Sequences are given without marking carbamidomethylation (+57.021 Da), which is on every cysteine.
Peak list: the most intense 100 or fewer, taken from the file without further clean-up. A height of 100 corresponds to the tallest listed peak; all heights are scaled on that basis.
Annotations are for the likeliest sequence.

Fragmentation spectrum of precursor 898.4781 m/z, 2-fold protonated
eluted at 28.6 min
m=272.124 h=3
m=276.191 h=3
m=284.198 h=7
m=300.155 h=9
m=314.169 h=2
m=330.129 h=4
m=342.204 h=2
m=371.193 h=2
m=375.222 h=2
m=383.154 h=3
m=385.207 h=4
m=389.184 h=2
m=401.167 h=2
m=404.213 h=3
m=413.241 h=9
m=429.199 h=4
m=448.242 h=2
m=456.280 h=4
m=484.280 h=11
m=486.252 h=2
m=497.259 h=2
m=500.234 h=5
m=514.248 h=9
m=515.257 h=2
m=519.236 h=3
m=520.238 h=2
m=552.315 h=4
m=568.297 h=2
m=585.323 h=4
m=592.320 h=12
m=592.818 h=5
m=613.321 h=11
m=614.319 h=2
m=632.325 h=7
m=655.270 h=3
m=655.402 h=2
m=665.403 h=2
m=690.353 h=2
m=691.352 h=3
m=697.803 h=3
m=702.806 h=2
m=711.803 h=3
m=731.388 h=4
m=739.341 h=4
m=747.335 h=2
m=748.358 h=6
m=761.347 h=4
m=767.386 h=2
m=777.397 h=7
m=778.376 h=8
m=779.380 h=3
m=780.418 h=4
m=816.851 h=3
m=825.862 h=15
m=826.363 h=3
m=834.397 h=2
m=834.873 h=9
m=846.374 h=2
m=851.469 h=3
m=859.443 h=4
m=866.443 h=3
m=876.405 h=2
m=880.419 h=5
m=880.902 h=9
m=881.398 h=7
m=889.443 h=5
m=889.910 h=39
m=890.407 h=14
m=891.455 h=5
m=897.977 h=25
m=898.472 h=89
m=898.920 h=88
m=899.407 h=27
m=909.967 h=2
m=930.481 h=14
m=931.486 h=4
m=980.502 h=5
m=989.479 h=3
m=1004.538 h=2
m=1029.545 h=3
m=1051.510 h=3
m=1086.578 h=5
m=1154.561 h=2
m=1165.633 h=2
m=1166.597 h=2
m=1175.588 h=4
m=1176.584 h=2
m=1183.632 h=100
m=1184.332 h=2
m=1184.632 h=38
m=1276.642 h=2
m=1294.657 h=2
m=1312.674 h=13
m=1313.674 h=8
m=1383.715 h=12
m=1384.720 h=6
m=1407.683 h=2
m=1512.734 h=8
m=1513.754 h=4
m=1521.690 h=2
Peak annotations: 404.21 -> y4 | 519.24 -> y5 | 632.33 -> y6 | 731.39 -> y7 | 859.44 -> y8 | 930.48 -> y9 | 1029.55 -> y10 | 1086.58 -> y11 | 1183.63 -> y12 | 592.32 -> y12^2 | 1312.67 -> y13 | 1383.72 -> y14 | 1512.73 -> y15 | 284.20 -> b3 | 413.24 -> b4 | 484.28 -> b5 | 613.32 -> b6 | 767.39 -> b8 | 1165.63 -> y12-H2O | 1166.60 -> y12-NH3 | 1294.66 -> y13-H2O | 748.36 -> y15-NH3^2 | 456.28 -> a5 | 585.32 -> a6 | 898.47 -> precursor^2 | 300.16 -> internal VEA | 330.13 -> internal EAE | 342.20 -> internal LVE | 429.20 -> internal VEAE | 552.32 -> internal PGVAQV | 520.24 -> y5+i | 592.82 -> y12^2+i | 614.32 -> b6+i | 931.49 -> y9+i | 1184.63 -> y12+i | 1313.67 -> y13+i | 1384.72 -> y14+i
Interpretation: ALVEAEPGVAQVLDAEGK
Match probability: 99%
Monoisotopic mass: 1794.9363 Da | Explained intensity: 52% | Bond coverage: 12 of 17 | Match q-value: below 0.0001 | Taxon: Myxococcus xanthus | Neutral mass: 1794.942 Da | Residues the ladder does not order: A1-V3, A15-K18

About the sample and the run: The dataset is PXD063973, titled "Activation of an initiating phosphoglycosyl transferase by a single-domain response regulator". Sample species: Myxococcus xanthus DK 1622. The sample: strain: DK1622 background; material: cells. For digestion, trypsin was used. The peptide ions were fragmented by HCD; the mass spectrometer was Orbitrap Exploris 480.